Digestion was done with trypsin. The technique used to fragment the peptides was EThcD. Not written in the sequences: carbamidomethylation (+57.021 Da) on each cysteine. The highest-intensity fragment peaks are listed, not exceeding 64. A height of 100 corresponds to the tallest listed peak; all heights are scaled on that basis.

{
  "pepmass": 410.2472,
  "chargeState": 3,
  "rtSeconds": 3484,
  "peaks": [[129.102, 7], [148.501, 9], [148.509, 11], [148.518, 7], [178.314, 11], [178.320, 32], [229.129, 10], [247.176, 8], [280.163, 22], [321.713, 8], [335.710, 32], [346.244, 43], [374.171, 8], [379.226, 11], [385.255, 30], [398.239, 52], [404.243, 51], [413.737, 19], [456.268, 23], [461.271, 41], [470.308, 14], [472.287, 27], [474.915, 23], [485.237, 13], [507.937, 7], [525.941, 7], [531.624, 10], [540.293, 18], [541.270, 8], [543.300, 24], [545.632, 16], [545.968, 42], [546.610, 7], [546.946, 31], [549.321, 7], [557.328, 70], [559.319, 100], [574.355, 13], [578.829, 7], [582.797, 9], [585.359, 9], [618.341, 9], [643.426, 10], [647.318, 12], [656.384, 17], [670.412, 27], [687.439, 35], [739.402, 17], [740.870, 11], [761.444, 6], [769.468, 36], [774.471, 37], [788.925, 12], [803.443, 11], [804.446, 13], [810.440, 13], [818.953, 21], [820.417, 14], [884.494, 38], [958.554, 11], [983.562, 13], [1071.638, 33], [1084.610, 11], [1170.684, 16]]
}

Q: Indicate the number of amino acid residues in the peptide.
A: Residues: 11.

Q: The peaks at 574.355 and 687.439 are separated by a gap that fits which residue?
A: Between the peaks lies a gap of 113.084, matching leucine or isoleucine (L/I), for which the residue mass is 113.084.

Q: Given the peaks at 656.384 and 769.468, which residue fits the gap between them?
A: A residue mass of 113.084, that of leucine or isoleucine (L/I), matches the observed gap of 113.084.

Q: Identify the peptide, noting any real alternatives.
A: KDLSILLAEAR
ID confidence: 98%
Not ruled out: nothing close

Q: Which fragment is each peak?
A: [(229.129, "y2-17"), (280.163, "y5^2+"), (335.710, "b6^2+"), (404.243, "parent-18^3+"), (461.271, "c4"), (543.300, "z5"), (557.328, "b5"), (559.319, "y5"), (574.355, "c5"), (656.384, "z6"), (670.412, "b6"), (687.439, "c6"), (769.468, "z7"), (1071.638, "c10"), (1084.610, "z10")]

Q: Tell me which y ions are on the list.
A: y5.